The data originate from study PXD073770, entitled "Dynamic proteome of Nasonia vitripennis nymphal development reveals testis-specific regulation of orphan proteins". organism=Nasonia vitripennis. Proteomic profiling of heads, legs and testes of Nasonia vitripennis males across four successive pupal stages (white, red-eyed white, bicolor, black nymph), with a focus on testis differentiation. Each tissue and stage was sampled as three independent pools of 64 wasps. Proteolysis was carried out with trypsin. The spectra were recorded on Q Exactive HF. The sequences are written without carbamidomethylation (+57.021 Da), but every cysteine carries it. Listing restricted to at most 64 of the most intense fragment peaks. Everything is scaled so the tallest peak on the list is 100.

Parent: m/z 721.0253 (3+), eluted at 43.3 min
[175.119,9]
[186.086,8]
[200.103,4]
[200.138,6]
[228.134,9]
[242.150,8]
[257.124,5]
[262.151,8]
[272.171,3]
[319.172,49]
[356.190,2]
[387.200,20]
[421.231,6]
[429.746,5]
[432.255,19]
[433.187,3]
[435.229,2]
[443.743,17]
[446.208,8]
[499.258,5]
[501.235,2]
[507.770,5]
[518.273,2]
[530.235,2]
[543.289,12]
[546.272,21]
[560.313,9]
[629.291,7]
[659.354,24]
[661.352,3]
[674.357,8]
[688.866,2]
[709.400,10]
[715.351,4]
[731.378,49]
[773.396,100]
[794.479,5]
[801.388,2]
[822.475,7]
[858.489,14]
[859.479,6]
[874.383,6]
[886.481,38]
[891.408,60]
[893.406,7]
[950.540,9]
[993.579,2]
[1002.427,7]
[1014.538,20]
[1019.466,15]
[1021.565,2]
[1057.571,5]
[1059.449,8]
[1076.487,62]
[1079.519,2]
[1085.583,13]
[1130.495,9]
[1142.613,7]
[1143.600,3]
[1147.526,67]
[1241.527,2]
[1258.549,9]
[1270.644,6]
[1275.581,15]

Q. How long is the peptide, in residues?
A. 19 residues long.

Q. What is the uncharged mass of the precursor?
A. From (m/z − 1.00728) × 3 we get 2160.054 Da.

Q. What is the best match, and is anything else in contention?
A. M[Oxidation]REILNIQAGQCGNQIGSR
Probability: 0.99
Next best: none found

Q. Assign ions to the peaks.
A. [(773.396, "b(6)"), (1147.526, "y(11)"), (1076.487, "y(10)"), (891.408, "y(8)"), (319.172, "y(3)"), (731.378, "y(7)"), (886.481, "b(7)"), (659.354, "b(5)"), (546.272, "b(4)"), (1014.538, "b(8)"), (387.200, "b(6)^2"), (432.255, "y(4)"), (443.743, "b(7)^2"), (1275.581, "y(12)"), (1019.466, "y(9)"), (858.489, "a(7)"), (1085.583, "b(9)"), (543.289, "b(9)^2"), (709.400, "b(6)-CH4SO"), (228.134, "internal LN"), (1258.549, "y(12)-NH3"), (560.313, "y(5)"), (950.540, "b(8)-CH4SO"), (1130.495, "y(11)-NH3"), (175.119, "y(1)"), (262.151, "y(2)"), (446.208, "y(8)^2"), (186.086, "internal GQ"), (242.150, "internal IQ"), (674.357, "y(6)"), (629.291, "y(12)-H2O^2"), (200.138, "internal LN-CO"), (1270.644, "b(11)"), (874.383, "y(8)-NH3"), (257.124, "internal QAG"), (499.258, "b(8)-NH3^2"), (507.770, "b(8)^2"), (715.351, "p-NH3^3"), (200.103, "internal QA"), (433.187, "b(3)"), (356.190, "internal NIQ"), (435.229, "b(7)-NH3^2"), (501.235, "y(9)-H2O^2"), (530.235, "y(10)-NH3^2"), (518.273, "a(4)")]